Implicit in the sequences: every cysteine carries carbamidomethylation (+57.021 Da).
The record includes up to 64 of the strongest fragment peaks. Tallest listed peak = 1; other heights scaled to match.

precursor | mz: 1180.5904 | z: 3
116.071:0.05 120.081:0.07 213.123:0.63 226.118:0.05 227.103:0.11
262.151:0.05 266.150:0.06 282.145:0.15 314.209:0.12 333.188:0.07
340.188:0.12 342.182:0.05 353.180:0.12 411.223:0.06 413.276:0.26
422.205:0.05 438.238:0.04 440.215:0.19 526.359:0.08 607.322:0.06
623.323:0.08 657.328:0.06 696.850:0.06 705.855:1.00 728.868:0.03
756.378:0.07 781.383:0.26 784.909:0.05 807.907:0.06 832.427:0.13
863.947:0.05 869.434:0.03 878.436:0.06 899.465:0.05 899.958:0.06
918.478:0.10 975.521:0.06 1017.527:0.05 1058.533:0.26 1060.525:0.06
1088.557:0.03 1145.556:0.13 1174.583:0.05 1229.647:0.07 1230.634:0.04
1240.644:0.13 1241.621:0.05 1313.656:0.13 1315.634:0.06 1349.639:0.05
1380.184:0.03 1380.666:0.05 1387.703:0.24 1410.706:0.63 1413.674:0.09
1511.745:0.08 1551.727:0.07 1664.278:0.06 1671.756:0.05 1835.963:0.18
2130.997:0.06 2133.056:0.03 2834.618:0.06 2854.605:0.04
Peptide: SAPPSPPFPPPPAFPELAACTPPASPEPMSALASR
Confidence: 0.90
Mods: only the fixed ones
Calculated monoisotopic mass: 3538.7265 Da
Share of listed intensity explained: 61%
Order not fixed by the main ion series: S1-P4, P6-F8, P10-A13, P15-A19, P23-A24, P26-E27, P28-L32, S34-R35
Assignments:
m/z 120.081: immonium F
m/z 227.103: internal PE
m/z 262.151: y2
m/z 266.150: internal APP
m/z 282.145: internal PPS
m/z 333.188: y3
m/z 340.188: internal PEL
m/z 342.182: internal PPF
m/z 353.180: b4
m/z 411.223: internal PELA
m/z 422.205: b5-H2O
m/z 440.215: b5
m/z 607.322: internal PPPPAF
m/z 657.328: y13²⁺
m/z 696.850: y14-H2O²⁺
m/z 705.855: y14²⁺
m/z 756.378: y15²⁺
m/z 781.383: b8
m/z 832.427: y8
m/z 878.436: b9
m/z 1058.533: y10
m/z 1145.556: y11
m/z 1174.583: precursor-H2O³⁺
m/z 1240.644: b13
m/z 1313.656: y13
m/z 1380.184: y27²⁺
m/z 1387.703: b14
m/z 1410.706: y14
m/z 1511.745: y15
m/z 1671.756: y16

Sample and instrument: Origin (species): Homo sapiens. Sample conditions: material: breast tumour tissue (FFPE) spiked with super-SILAC mix. Enzyme: trypsin. The peptide ions were fragmented by HCD.